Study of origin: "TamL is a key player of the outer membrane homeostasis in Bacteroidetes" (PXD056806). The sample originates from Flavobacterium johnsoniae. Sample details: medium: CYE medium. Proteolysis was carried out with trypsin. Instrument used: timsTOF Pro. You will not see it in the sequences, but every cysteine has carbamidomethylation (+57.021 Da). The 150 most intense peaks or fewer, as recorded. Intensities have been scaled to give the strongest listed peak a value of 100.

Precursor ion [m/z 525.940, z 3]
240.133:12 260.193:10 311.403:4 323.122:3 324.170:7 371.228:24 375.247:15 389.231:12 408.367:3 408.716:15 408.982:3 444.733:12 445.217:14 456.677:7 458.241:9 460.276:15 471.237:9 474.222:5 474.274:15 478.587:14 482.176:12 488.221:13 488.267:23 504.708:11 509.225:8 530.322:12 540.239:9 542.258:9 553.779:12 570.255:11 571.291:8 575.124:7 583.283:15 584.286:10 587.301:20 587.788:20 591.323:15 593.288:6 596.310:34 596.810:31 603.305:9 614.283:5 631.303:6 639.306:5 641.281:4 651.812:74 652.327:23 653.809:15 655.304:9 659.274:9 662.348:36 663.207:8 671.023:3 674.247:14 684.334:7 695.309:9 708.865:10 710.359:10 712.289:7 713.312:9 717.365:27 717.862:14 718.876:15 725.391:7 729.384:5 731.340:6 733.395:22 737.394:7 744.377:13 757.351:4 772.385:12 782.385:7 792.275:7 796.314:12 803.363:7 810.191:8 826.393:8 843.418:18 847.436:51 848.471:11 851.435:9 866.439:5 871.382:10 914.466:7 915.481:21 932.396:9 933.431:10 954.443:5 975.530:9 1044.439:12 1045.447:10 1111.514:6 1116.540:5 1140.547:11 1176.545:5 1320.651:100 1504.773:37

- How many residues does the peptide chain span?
  Residues: 15.

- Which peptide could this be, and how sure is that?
  AAIESEKNAAMAELK, probability 99%

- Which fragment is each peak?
  - y(2), 260.19
- y(3)-H2O, 371.23
- y(4), 460.28
- internal-ESEK, 474.22
- y(9)++, 488.27
- b(6)-H2O, 583.28
- b(6)-H2O M+1, 584.29
- y(11)-H2O++, 587.30
- y(11)-NH3++, 587.79
- y(5), 591.32
- y(11)++, 596.31
- y(11)++ M+1, 596.81
- y(12)-H2O++, 651.81
- y(12)-NH3++, 652.33
- y(6), 662.35
- y(13)-NH3++, 708.87
- y(13)++, 717.37
- y(13)++ M+1, 717.86
- b(7), 729.38
- y(7), 733.40
- y(14)-NH3++, 744.38
- b(8)-NH3, 826.39
- b(8), 843.42
- y(8), 847.44
- b(9), 914.47
- y(9), 975.53
- b(11), 1116.54
- y(12), 1320.65
- y(14), 1504.77

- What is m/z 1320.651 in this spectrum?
  The signal at m/z 1320.651 corresponds to y(12), namely the last 12 residues (ESEKNAAMAELK), charge 1+.